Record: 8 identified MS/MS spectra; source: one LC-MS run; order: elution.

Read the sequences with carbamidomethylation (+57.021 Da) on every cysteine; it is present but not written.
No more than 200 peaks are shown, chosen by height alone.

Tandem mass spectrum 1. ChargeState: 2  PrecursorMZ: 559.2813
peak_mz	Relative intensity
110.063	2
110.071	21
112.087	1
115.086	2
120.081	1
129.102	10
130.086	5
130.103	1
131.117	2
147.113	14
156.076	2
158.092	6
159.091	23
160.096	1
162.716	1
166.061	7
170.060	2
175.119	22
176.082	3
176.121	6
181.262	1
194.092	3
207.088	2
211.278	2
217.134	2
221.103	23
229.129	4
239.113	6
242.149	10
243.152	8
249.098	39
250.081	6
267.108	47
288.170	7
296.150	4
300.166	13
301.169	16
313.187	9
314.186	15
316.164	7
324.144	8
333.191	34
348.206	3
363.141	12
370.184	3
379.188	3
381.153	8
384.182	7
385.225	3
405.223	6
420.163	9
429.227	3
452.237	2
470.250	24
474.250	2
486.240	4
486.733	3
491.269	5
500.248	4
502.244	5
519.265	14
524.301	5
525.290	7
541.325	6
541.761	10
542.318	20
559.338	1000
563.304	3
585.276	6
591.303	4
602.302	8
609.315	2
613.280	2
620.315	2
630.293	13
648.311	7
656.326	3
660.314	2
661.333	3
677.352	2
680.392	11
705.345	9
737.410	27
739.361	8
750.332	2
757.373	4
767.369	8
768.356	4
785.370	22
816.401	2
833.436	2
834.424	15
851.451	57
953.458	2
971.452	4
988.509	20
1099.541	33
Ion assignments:
- 147.113: y1
- 333.191: y2
- 470.250: y3
- 680.392: y5
- 737.410: y6
- 851.451: y7
- 988.509: y8
- 267.108: b2
- 381.153: b3
- 648.311: b6
- 785.370: b7
- 971.452: b8
- 129.102: y1-H2O
- 130.086: y1-NH3
- 316.164: y2-NH3
- 452.237: y3-H2O
- 834.424: y7-NH3
- 486.240: y8-NH3++
- 249.098: b2-H2O
- 363.141: b3-H2O
- 420.163: b4-H2O
- 630.293: b6-H2O
- 384.182: b7-H2O++
- 239.113: a2
- 620.315: a6
- 757.373: a7
- 296.150: internal-HW-CO
- 324.144: internal-HW
- 348.206: internal-PIH
- 405.223: internal-GPIH
- 110.071: immonium H
- 159.091: immonium W
- 160.096: immonium W isotope
Candidates, best first:
1. EHNGPIHWK (prob. 99%)
Mods: none | Calculated monoisotopic mass: 1116.5465 Da | Intensity explained: 26% | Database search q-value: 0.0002

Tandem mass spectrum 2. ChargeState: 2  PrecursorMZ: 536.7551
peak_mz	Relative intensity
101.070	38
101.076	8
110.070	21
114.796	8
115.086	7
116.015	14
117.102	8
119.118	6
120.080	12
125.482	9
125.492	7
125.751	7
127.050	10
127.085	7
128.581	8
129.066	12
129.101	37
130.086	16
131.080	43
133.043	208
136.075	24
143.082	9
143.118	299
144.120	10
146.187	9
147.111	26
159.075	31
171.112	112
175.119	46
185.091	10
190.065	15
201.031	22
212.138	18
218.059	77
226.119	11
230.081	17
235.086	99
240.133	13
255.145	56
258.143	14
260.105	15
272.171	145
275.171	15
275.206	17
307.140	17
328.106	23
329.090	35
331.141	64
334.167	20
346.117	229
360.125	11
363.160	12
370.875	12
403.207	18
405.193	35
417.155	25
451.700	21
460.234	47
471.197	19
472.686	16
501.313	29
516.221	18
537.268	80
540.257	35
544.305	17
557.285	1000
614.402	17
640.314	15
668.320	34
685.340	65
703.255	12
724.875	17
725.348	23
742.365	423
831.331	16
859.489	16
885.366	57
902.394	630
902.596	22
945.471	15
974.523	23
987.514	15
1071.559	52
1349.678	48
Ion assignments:
- 175.119: y1
- 272.171: y2
- 403.207: y3
- 460.234: y4
- 557.285: y5
- 685.340: y6
- 742.365: y7
- 902.394: y8
- 451.700: y8++
- 171.112: b2
- 331.141: b3
- 516.221: b5
- 255.145: y2-NH3
- 540.257: y5-NH3
- 668.320: y6-NH3
- 885.366: y8-NH3
- 143.118: a2
- 190.065: internal-CG-CO
- 218.059: internal-CG
- 226.119: internal-QP
- 260.105: internal-VC
- 346.117: internal-CGQ
- 101.070: immonium Q
- 133.043: immonium C(cam)
- 144.120: a2 isotope
Candidates, best first:
1. AVCGQPGMPR (prob. 99%)
Mods: only the fixed ones | Calculated monoisotopic mass: 1071.4954 Da | Intensity explained: 75% | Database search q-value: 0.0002

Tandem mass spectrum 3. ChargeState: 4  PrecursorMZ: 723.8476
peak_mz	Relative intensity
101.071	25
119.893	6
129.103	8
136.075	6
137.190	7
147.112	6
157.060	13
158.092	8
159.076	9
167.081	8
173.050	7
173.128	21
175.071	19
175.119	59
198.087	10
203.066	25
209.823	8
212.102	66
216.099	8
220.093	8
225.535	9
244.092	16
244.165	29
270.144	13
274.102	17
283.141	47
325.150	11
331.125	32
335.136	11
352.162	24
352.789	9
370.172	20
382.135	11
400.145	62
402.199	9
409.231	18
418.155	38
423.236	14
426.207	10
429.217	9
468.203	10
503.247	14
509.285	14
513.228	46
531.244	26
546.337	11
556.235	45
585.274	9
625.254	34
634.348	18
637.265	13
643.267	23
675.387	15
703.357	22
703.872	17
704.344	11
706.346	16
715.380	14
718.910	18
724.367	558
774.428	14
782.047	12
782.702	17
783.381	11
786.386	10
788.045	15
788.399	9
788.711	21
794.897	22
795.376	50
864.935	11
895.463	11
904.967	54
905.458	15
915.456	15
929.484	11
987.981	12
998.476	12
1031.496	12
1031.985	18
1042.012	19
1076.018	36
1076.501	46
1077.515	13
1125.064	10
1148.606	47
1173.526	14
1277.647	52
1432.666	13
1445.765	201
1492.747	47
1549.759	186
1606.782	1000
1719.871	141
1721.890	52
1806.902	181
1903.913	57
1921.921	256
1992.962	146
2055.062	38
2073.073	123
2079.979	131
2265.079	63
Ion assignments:
- 175.119: y1
- 409.231: y3
- 634.348: y5
- 509.285: y8++
- 1148.606: y9
- 1277.647: y10
- 703.357: y11++
- 1492.747: y12
- 1549.759: y13
- 1606.782: y14
- 1719.871: y15
- 1806.902: y16
- 1921.921: y17
- 1992.962: y18
- 2079.979: y19
- 1076.018: y20++
- 2265.079: y21
- 788.045: y22+++
- 203.066: b2
- 331.125: b3
- 418.155: b4
- 531.244: b5
- 158.092: y1-NH3
- 794.897: y14-H2O++
- 1903.913: y17-H2O
- 987.981: y18-H2O++
- 1031.496: y19-H2O++
- 1031.985: y19-NH3++
- 400.145: b4-H2O
- 513.228: b5-H2O
- 175.071: a2
- 503.247: a5
- 159.076: internal-AS
- 198.087: internal-QS-H2O
- 212.102: internal-PN
- 216.099: internal-QS
- 244.092: internal-DQ
- 274.102: internal-SAD
- 283.141: internal-PNA
- 370.172: internal-PNAS
- 556.235: internal-PNASAD
- 101.071: immonium Q
Candidates, best first:
1. SDQSLPNASADSLGGSQEMVQRPQPHR (prob. 99%)
Mods: none | Calculated monoisotopic mass: 2891.3580 Da | Intensity explained: 63% | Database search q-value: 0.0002

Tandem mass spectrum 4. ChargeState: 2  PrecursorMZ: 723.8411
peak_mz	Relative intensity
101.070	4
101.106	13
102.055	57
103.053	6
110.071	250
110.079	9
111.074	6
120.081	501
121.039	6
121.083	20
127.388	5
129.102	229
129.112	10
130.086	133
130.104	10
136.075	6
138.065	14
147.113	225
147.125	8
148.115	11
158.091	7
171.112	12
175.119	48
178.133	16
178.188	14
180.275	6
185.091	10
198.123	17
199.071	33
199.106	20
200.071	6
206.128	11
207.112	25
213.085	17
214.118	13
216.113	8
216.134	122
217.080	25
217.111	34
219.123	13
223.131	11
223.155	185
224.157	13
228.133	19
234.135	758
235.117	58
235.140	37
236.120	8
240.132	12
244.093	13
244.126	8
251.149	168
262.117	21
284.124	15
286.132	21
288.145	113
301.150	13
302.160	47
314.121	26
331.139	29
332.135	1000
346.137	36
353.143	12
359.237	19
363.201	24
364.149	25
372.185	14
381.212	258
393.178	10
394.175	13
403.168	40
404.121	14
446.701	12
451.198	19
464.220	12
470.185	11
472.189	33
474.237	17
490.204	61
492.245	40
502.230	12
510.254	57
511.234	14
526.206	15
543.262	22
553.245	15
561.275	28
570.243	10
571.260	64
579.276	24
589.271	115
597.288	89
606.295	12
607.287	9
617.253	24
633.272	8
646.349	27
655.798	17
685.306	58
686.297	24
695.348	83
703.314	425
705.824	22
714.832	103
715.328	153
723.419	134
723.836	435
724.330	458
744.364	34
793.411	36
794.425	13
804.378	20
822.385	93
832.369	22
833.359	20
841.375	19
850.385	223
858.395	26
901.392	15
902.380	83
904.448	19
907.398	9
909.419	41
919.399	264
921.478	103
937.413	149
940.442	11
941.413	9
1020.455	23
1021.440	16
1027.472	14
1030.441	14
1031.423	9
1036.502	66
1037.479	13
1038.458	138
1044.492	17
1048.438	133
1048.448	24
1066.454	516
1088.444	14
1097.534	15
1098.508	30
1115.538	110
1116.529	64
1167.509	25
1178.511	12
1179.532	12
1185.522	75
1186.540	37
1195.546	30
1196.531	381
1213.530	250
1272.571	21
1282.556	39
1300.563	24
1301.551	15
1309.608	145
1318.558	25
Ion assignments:
- 175.119: y1
- 359.237: y3
- 646.349: y6
- 793.411: y7
- 921.478: y8
- 1036.502: y9
- 1196.531: y10
- 1309.608: y11
- 251.149: b2
- 526.206: b4
- 1088.444: b9
- 1272.571: b11
- 158.091: y1-NH3
- 904.448: y8-NH3
- 1178.511: y10-H2O
- 223.155: a2
- 714.832: p-H2O++
- 715.328: p-NH3++
- 723.836: p++
- 404.121: internal-CDQ
- 101.070: immonium Q
- 102.055: immonium E
- 110.071: immonium H
- 120.081: immonium F
- 129.112: immonium R
- 111.074: immonium H isotope
- 121.083: immonium F isotope
- 224.157: a2 isotope
Candidates, best first:
1. HLCDQFSAEIAR (prob. 99%)
Mods: only the fixed ones | Calculated monoisotopic mass: 1445.6721 Da | Intensity explained: 25% | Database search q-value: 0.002

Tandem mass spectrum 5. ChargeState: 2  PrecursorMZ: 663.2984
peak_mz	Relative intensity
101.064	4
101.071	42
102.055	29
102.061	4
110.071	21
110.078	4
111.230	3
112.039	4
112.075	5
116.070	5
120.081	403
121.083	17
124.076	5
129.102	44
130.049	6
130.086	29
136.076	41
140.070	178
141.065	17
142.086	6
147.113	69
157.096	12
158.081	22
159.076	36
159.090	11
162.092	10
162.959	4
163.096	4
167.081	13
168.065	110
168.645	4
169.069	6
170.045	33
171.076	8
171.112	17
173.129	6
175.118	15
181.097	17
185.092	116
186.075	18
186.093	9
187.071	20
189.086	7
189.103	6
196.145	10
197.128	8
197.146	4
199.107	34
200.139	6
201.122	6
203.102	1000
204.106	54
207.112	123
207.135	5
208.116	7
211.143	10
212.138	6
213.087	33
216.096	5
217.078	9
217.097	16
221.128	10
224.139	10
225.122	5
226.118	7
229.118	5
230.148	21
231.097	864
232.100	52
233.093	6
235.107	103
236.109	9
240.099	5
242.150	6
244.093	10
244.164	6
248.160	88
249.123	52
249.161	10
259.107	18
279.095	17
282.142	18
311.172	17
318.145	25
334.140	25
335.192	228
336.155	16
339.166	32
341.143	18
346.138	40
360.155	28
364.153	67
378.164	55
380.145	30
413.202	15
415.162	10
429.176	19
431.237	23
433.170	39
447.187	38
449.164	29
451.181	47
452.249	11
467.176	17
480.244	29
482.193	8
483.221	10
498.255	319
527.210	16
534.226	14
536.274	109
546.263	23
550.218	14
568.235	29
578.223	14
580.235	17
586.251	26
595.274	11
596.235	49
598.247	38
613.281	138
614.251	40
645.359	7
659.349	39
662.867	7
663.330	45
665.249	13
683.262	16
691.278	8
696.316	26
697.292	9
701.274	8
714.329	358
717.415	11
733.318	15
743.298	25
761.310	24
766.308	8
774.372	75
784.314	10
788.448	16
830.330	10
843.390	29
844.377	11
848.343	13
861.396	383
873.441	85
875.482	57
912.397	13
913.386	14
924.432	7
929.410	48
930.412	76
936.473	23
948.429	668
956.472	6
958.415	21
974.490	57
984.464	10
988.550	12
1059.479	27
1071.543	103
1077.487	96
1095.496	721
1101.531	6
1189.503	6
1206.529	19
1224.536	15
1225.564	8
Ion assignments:
- 147.113: y1
- 248.160: y2
- 335.192: y3
- 498.255: y4
- 613.281: y5
- 714.329: y6
- 861.396: y7
- 948.429: y8
- 1095.496: y9
- 1224.536: y10
- 231.097: b2
- 378.164: b3
- 129.102: y1-H2O
- 130.086: y1-NH3
- 230.148: y2-H2O
- 480.244: y4-H2O
- 595.274: y5-H2O
- 696.316: y6-H2O
- 843.390: y7-H2O
- 844.377: y7-NH3
- 930.412: y8-H2O
- 1077.487: y9-H2O
- 1206.529: y10-H2O
- 213.087: b2-H2O
- 360.155: b3-H2O
- 447.187: b4-H2O
- 203.102: a2
- 171.076: internal-ST-H2O
- 189.086: internal-ST
- 207.112: internal-FS-CO
- 217.097: internal-FS-H2O
- 221.128: internal-FT-CO
- 235.107: internal-FS
- 249.123: internal-FT
- 279.095: internal-DY
- 318.145: internal-SFT-H2O
- 336.155: internal-SFT
- 380.145: internal-TDY
- 451.181: internal-SFTD
- 467.176: internal-TDYS
- 483.221: internal-FSFT
- 527.210: internal-FTDY
- 102.055: immonium E
- 120.081: immonium F
- 136.076: immonium Y
- 121.083: immonium F isotope
- 204.106: a2 isotope
- 208.116: internal-FS-CO isotope
- 232.100: b2 isotope
- 236.109: internal-FS isotope
- 249.161: y2 isotope
Candidates, best first:
1. TEFSFTDYSTK (prob. 99%)
Mods: none | Calculated monoisotopic mass: 1324.5823 Da | Intensity explained: 72% | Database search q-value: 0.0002

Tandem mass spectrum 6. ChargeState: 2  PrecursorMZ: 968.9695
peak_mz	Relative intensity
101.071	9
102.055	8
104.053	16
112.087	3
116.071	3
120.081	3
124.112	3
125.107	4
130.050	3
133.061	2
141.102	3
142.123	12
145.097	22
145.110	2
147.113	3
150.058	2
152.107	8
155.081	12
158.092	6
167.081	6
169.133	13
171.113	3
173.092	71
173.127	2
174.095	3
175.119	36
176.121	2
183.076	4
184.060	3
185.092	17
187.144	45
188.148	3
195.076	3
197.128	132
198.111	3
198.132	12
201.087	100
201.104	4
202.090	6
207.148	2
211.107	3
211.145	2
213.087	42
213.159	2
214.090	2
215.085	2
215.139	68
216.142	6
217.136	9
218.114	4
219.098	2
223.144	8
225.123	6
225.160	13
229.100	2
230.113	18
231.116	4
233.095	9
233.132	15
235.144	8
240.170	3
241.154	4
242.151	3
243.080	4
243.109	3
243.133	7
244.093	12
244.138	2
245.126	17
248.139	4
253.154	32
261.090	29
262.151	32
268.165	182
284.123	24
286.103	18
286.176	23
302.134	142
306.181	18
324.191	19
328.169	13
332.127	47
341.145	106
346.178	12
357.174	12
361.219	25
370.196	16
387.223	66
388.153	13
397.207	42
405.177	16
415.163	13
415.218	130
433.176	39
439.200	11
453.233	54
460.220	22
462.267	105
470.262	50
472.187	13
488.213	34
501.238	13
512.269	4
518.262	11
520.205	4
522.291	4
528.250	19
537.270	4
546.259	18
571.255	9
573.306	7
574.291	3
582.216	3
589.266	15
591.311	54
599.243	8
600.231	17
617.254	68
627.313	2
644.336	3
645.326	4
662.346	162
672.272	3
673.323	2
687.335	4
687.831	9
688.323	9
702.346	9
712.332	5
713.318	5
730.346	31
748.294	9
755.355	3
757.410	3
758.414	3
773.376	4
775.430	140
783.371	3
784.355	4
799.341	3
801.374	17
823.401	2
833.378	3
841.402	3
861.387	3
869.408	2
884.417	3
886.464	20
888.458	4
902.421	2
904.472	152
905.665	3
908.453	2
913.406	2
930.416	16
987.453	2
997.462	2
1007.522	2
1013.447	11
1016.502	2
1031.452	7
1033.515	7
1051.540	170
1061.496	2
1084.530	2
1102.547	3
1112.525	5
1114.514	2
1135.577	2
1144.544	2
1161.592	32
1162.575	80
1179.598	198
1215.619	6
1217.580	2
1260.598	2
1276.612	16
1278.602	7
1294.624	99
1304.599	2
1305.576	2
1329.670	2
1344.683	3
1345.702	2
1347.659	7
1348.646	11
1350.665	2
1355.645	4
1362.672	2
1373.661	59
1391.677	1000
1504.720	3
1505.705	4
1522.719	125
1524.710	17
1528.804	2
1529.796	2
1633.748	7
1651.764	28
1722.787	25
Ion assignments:
- 175.119: y1
- 262.151: y2
- 361.219: y3
- 462.267: y4
- 591.311: y5
- 662.346: y6
- 775.430: y7
- 904.472: y8
- 1051.540: y9
- 1179.598: y10
- 1294.624: y11
- 1391.677: y12
- 1522.719: y13
- 1651.764: y14
- 1722.787: y15
- 215.139: b2
- 286.176: b3
- 415.218: b4
- 546.259: b5
- 158.092: y1-NH3
- 245.126: y2-NH3
- 644.336: y6-H2O
- 645.326: y6-NH3
- 886.464: y8-H2O
- 1161.592: y10-H2O
- 1162.575: y10-NH3
- 1276.612: y11-H2O
- 1373.661: y12-H2O
- 687.335: y12-H2O++
- 687.831: y12-NH3++
- 1504.720: y13-H2O
- 1505.705: y13-NH3
- 1633.748: y14-H2O
- 197.128: b2-H2O
- 268.165: b3-H2O
- 397.207: b4-H2O
- 528.250: b5-H2O
- 187.144: a2
- 387.223: a4
- 518.262: a5
- 145.097: internal-TA-CO
- 155.081: internal-TA-H2O
- 173.092: internal-TA
- 183.076: internal-AE-H2O
- 185.092: internal-PD-CO
- 201.087: internal-AE
- 201.104: internal-MP-CO
- 213.087: internal-PD
- 225.123: internal-EI-H2O
- 229.100: internal-MP
- 233.095: internal-EM-CO
- 243.080: internal-EM-H2O
- 243.133: internal-EI
- 244.093: internal-DQ
- 261.090: internal-EM
- 284.123: internal-TAE-H2O
- 302.134: internal-TAE
- 332.127: internal-AEM
- 341.145: internal-PDQ
- 405.177: internal-QFE
- 433.176: internal-TAEM
- 472.187: internal-MPDQ
- 488.213: internal-PDQF
- 520.205: internal-DQFE
- 617.254: internal-PDQFE
- 101.071: immonium Q
- 102.055: immonium E
- 104.053: immonium M
- 112.087: immonium R-NH3
- 120.081: immonium F
- 174.095: internal-TA isotope
- 176.121: y1 isotope
- 188.148: a2 isotope
- 198.132: b2-H2O isotope
- 202.090: internal-AE isotope
- 214.090: internal-PD isotope
- 216.142: b2 isotope
- 244.138: internal-EI isotope
Candidates, best first:
1. LTAEMPDQFEIAETVSR (prob. 99%)
Mods: none | Calculated monoisotopic mass: 1935.9248 Da | Intensity explained: 83% | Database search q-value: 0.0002

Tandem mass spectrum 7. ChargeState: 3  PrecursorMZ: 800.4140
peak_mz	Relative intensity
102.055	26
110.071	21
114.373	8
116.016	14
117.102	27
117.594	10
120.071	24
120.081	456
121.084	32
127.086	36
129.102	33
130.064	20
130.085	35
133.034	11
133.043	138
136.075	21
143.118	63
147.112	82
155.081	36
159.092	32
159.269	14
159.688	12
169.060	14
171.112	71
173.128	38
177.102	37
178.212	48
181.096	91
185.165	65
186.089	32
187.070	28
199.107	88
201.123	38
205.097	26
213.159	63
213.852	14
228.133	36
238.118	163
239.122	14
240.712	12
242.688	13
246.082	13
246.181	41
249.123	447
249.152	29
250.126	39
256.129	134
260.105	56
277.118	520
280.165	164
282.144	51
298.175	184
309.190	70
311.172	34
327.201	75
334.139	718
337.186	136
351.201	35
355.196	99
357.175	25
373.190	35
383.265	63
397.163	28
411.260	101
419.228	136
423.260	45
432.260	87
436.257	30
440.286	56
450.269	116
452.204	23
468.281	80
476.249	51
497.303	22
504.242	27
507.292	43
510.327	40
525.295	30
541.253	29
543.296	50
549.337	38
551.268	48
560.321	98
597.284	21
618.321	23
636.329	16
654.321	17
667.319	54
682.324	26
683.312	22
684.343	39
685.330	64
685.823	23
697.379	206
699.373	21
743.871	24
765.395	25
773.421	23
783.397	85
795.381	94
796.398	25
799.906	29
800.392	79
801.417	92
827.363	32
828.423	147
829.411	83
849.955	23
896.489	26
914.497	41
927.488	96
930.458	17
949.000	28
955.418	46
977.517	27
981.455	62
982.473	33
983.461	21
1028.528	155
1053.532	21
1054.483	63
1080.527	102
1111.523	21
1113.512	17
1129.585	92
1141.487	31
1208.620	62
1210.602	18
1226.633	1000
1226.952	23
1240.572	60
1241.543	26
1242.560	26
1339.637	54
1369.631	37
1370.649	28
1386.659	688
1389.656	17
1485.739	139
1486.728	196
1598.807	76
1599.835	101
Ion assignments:
- 147.112: y1
- 246.181: y2
- 432.260: y3
- 560.321: y4
- 697.379: y5
- 828.423: y6
- 927.488: y7
- 1028.528: y8
- 1129.585: y9
- 1226.633: y10
- 1386.659: y11
- 1485.739: y12
- 1598.807: y13
- 277.118: b2
- 334.139: b3
- 504.242: b5
- 914.497: b9
- 129.102: y1-H2O
- 130.085: y1-NH3
- 543.296: y4-NH3
- 1208.620: y10-H2O
- 1369.631: y11-NH3
- 685.330: y11-NH3++
- 1053.532: y19-NH3++
- 684.343: b7-H2O
- 783.397: b8-H2O
- 896.489: b9-H2O
- 249.123: a2
- 476.249: a5
- 127.086: internal-GP-CO
- 143.118: internal-GL-CO
- 155.081: internal-GP
- 169.060: internal-EG-H2O
- 171.112: internal-GL
- 173.128: internal-TV-CO
- 181.096: internal-PT-H2O
- 185.165: internal-VI-CO
- 187.070: internal-EG
- 199.107: internal-PT
- 201.123: internal-TV
- 213.159: internal-VI
- 228.133: internal-GLG
- 238.118: internal-GPT-H2O
- 256.129: internal-GPT
- 260.105: internal-VC
- 280.165: internal-PTV-H2O
- 298.175: internal-PTV
- 355.196: internal-GPTV
- 357.175: internal-EGLG
- 373.190: internal-IVC
- 397.163: internal-MHQ
- 411.260: internal-PTVI
- 452.204: internal-HQW
- 510.327: internal-PTVIV
- 551.268: internal-HQWV
- 667.319: internal-PTTVMH
- 102.055: immonium E
- 110.071: immonium H
- 120.081: immonium F
- 133.043: immonium C(cam)
- 159.092: immonium W
- 121.084: immonium F isotope
- 239.122: internal-GPT-H2O isotope
- 250.126: a2 isotope
Candidates, best first:
1. FEGLGPTVIVCPTTVMHQWVK (prob. 99%)
Mods: only the fixed ones | Calculated monoisotopic mass: 2398.2177 Da | Intensity explained: 71% | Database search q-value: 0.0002

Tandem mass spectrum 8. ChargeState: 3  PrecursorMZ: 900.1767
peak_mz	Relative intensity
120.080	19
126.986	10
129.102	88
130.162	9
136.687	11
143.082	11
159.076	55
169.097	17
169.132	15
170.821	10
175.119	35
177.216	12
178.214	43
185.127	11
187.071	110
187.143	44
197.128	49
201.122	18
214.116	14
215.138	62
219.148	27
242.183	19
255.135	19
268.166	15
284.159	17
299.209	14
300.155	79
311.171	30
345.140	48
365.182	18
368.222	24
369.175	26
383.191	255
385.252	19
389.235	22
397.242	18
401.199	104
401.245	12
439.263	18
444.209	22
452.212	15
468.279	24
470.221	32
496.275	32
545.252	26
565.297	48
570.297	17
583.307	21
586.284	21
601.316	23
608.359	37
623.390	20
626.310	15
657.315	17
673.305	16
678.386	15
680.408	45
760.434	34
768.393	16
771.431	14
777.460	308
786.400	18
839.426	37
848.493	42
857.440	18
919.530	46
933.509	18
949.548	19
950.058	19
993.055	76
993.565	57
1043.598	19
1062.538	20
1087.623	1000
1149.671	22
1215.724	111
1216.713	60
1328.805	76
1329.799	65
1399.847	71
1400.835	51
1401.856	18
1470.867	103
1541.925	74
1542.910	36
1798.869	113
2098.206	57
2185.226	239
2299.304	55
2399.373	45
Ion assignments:
- 175.119: y1
- 385.252: y3
- 680.408: y6
- 777.460: y7
- 389.235: y7++
- 848.493: y8
- 919.530: y9
- 1087.623: y11
- 1215.724: y12
- 608.359: y12++
- 1328.805: y13
- 1399.847: y14
- 1470.867: y15
- 1541.925: y16
- 949.548: y19++
- 993.055: y20++
- 2098.206: y21
- 2185.226: y22
- 1149.671: y23++
- 2399.373: y24
- 187.071: b2
- 300.155: b3
- 401.199: b4
- 601.316: b6
- 368.222: y3-NH3
- 760.434: y7-NH3
- 383.191: b4-H2O
- 496.275: b5-H2O
- 583.307: b6-H2O
- 159.076: a2
- 143.082: internal-AA
- 169.097: internal-PA
- 185.127: internal-AL
- 187.143: internal-LT-CO
- 197.128: internal-LT-H2O
- 201.122: internal-LS
- 214.116: internal-AAA
- 215.138: internal-LT
- 311.171: internal-PAAA
- 345.140: internal-SEQ
- 444.209: internal-SEQV
- 950.058: y19++ isotope
- 993.565: y20++ isotope
- 1329.799: y13 isotope
Candidates, best first:
1. DALTLSLSEQVAAALKPAAAPPPTPLR (prob. 99%)
Mods: none | Calculated monoisotopic mass: 2697.5065 Da | Intensity explained: 76% | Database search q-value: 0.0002

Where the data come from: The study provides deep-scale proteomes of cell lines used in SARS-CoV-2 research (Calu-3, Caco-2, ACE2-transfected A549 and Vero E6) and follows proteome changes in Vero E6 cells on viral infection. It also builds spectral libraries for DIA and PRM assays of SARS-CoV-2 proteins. The proteins underwent trypsin digestion. MS used: Orbitrap Fusion Lumos.